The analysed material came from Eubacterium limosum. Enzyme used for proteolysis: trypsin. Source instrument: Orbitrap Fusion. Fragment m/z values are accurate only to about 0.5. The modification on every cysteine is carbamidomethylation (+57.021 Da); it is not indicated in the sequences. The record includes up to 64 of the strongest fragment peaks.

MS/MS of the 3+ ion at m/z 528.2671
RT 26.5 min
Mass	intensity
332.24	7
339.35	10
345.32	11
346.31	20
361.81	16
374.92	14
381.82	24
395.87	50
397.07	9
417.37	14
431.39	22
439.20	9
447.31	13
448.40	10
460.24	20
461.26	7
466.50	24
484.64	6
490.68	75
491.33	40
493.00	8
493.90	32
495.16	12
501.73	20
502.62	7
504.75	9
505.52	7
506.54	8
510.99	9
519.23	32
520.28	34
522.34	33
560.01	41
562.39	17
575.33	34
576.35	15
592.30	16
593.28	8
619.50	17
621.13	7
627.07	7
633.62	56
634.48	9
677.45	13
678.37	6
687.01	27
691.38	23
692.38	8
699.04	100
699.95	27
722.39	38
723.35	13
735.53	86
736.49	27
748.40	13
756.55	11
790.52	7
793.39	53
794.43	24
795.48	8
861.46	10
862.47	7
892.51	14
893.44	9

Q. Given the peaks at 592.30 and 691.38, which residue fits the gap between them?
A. Gap of 99.08 observed, consistent with residue mass 99.07 for valine (V).

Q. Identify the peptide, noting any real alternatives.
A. LPEDHVVAFDDAVR
Match confidence: very high
Other candidates: n/a

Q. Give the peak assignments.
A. y3 345.32 | b6++ 346.31 | y6++ 361.81 | b7++ 395.87 | b8++ 431.39 | y4 460.24 | y4 iso1 461.26 | y13+++ 490.68 | b9++ 504.75 | prec-H2O+++ 522.34 | b10++ 562.39 | y5 575.33 | y5 iso1 576.35 | b5 592.30 | y12++ 687.01 | b6 691.38 | b6 iso1 692.38 | y6 722.39 | y6 iso1 723.35 | y13++ 735.53 | b7 790.52 | y7 793.39 | y7 iso1 794.43 | b8 861.46 | b8 iso1 862.47 | y8 892.51 | y8 iso1 893.44

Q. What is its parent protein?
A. Glutamate--tRNA ligase (gltX, A0ABT5UKU7), residues 163 to 176.

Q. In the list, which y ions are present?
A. y3, y4, y5, y6, y7, y8, y12 and y13.

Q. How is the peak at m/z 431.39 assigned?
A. The signal at m/z 431.39 corresponds to b8++, namely the first 8 residues (LPEDHVVA), charge 2+.

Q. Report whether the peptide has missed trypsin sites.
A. Missed sites: 0.